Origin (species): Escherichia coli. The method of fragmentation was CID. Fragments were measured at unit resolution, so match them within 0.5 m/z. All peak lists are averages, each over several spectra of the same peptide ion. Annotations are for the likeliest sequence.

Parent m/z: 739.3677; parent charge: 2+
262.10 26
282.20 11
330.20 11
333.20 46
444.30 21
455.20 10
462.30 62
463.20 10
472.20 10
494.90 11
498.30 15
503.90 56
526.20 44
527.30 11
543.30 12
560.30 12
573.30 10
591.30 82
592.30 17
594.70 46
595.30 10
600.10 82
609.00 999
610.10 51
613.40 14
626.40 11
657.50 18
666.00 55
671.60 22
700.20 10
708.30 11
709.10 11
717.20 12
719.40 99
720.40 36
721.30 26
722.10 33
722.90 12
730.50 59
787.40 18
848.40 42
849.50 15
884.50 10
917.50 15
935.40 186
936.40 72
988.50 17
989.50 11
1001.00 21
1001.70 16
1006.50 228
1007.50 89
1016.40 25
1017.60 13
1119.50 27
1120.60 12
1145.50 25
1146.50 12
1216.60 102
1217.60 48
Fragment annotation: 262.10 [b2+]; 333.20 [y3+]; 462.30 [y4+]; 463.20 [y4+ isotope]; 503.90 [y9++]; 526.20 [b5-NH3+]; 527.30 [b5-NH3+ isotope]; 591.30 [y5+]; 592.30 [y5+ isotope]; 609.00 [y11++]; 666.00 [y12++]; 719.40 [y6+]; 720.40 [y6+ isotope]; 730.50 [p-H2O++]; 848.40 [y7+]; 849.50 [y7+ isotope]; 935.40 [y8+]; 936.40 [y8+ isotope]; 1006.50 [y9+]; 1007.50 [y9+ isotope]; 1016.40 [b9+]; 1017.60 [b9+ isotope]; 1119.50 [y10+]; 1120.60 [y10+ isotope]; 1145.50 [b10+]; 1146.50 [b10+ isotope]; 1216.60 [y11+]; 1217.60 [y11+ isotope]
Rank 1: FNPIASEKEEGTR (firm)
Modified residues: none
Formula: C63H100N18O23
Monoisotopic mass: 1476.7209 Da
Protein's organism: Escherichia coli
Residues the ladder does not order: G11-R13